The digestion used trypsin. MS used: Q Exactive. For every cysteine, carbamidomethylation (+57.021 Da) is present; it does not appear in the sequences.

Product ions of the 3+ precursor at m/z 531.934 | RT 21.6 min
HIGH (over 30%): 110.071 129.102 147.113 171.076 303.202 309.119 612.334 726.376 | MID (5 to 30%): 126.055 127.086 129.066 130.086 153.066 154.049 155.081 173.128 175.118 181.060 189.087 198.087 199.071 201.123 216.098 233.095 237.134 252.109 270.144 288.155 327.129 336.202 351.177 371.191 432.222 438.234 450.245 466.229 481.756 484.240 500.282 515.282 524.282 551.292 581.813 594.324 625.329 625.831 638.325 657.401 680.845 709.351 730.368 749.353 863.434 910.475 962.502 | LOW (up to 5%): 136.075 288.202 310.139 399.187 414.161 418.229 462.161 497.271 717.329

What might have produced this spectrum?
  ESQSTVVHNPPDGVK | almost certain, 99%

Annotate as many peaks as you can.
147.113	y1+
303.202	y3+
418.229	y4+
515.282	y5+
612.334	y6+
726.376	y7+
863.434	y8+
432.222	y8++
962.502	y9+
481.756	y9++
581.813	y11++
625.329	y12++
129.102	y1-H2O+
130.086	y1-NH3+
497.271	y5-H2O+
594.324	y6-H2O+
709.351	y7-NH3+
680.845	y13-NH3++
199.071	b2-H2O+
327.129	b3-H2O+
414.161	b4-H2O+
189.087	a2+
173.128	int. TV-CO
198.087	int. SQ-H2O
201.123	int. TV
216.098	int. SQ
237.134	int. VH
252.109	int. HN
270.144	int. STV-H2O
288.155	int. STV
310.139	int. PPD
336.202	int. VVH
351.177	int. VHN
450.245	int. VVHN
466.229	int. PPDGV
110.071	immonium H
625.831	y12++ M+1

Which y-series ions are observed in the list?
y1, y3, y4, y5, y6, y7, y8, y9, y11 and y12.